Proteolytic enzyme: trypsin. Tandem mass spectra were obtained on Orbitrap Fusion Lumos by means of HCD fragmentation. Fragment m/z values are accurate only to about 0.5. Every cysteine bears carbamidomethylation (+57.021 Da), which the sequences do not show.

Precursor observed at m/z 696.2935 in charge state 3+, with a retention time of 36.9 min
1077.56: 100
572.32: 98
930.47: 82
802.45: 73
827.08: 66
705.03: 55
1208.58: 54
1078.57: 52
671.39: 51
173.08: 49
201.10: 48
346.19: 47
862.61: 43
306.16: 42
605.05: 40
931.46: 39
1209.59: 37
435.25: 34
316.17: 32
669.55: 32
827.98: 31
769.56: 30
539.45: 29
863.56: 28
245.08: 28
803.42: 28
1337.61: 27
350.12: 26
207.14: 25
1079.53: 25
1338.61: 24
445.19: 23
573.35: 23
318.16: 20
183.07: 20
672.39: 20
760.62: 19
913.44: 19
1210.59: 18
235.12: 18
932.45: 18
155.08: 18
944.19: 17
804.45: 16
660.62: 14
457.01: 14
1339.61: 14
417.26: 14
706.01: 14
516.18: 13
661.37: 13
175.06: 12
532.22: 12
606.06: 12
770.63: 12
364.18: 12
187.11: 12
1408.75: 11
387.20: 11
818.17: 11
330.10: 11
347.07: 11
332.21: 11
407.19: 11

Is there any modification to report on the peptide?
No modification to report.

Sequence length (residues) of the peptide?
17 residues long.

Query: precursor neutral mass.
The neutral mass is 2085.859 Da, from (m/z − 1.00728) × 3.

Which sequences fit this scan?
EAYADEAEMFQMVHEMR
How sure: confident

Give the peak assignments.
m/z 173.08: a2
m/z 175.06: y1
m/z 201.10: b2
m/z 306.16: y2
m/z 346.19: b3-H2O
m/z 364.18: b3
m/z 417.26: b4-H2O or y3-H2O
m/z 435.25: y3 or b4
m/z 532.22: b5-H2O
m/z 539.45: y8++
m/z 572.32: y4
m/z 573.35: y4 isotope
m/z 605.05: y9++
m/z 669.55: y10++
m/z 671.39: y5
m/z 672.39: y5 isotope
m/z 705.03: y11++
m/z 760.62: y12-H2O++
m/z 769.56: y12++
m/z 802.45: y6
m/z 803.42: y6 isotope
m/z 827.08: y13++ or b14++
m/z 862.61: y14++
m/z 913.44: y7-NH3
m/z 930.47: y7
m/z 931.46: y7 isotope
m/z 944.19: y15++
m/z 1077.56: y8
m/z 1078.57: y8 isotope
m/z 1208.58: y9
m/z 1209.59: y9 isotope
m/z 1337.61: y10
m/z 1338.61: y10 isotope
m/z 1408.75: y11

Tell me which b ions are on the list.
b2 and b3.

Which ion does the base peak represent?
The ion observed at m/z 1077.56 is y8. It represents the last 8 residues (FQMVHEMR), charge 1+.